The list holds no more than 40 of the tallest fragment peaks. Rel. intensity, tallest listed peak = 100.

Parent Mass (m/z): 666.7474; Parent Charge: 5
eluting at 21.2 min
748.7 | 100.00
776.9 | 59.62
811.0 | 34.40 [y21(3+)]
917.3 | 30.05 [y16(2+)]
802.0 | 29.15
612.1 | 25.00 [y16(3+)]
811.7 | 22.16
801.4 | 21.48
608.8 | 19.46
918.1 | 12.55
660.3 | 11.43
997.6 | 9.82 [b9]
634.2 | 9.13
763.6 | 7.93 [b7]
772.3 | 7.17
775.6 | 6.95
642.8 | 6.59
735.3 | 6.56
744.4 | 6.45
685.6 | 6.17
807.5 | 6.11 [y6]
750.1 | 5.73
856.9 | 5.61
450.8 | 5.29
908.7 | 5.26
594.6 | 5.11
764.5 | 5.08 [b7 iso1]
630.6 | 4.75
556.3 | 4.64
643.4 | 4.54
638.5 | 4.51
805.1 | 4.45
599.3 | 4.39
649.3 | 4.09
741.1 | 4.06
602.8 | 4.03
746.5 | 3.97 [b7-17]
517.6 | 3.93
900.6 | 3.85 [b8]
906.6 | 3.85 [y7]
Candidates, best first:
* KVLPGMHHPIQMKPADSEKNNAVEDRKLF (very likely, 90%)
Modifications: none
Explained intensity: 25%
Bonds covered: 6 of 28
Source protein: CUGBP Elav-like family member 1 (CELF1, Q92879)
Location: 83-111
Species: Homo sapiens
Measured neutral mass: 3328.701 Da
Specificity: one end was not made by the enzyme
Residues whose order the peaks leave open: K1-H7, I10-K13, P14-A22, E24-F29

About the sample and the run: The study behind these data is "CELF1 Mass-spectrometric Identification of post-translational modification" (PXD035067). Organism: Homo sapiens. GFP-trap immunoprecipitation of GFP-CELF1, SDS-PAGE gel excision (50-120 kDa), trypsin or chymotrypsin digestion; nano-LC C18 45 min gradient, Orbitrap Fusion Lumos DDA top 30, CID ion trap MS/MS; Mascot search with phospho and GlyGly modifications. Recorded for this sample: strain: MCF-10A; material: cells, GFP-CELF1 immunoprecipitate gel band; genotype: overexpression of GFP-tagged wild-type CELF1; extract: chymotrypsin digest. enzyme=chymotrypsin. MS instrument: Orbitrap Fusion Lumos | fragmentation: CID. Fragment tolerance: 0.5 m/z.